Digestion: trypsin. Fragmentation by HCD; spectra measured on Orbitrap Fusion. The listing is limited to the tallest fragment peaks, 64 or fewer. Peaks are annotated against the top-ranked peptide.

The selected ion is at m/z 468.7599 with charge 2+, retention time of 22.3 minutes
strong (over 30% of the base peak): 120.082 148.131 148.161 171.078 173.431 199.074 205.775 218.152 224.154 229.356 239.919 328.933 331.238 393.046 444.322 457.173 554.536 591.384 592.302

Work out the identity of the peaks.
218.152 is y2, 331.238 is y3, 444.322 is y4, 591.384 is y5, 199.074 is b2-H2O, 120.082 is imm. F

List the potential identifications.
ESEFLLAK, 0.98

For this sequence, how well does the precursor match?
Compared with the calculated m/z (468.7555), the error amounts to +9.4 ppm.

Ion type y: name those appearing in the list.
y2, y3, y4 and y5.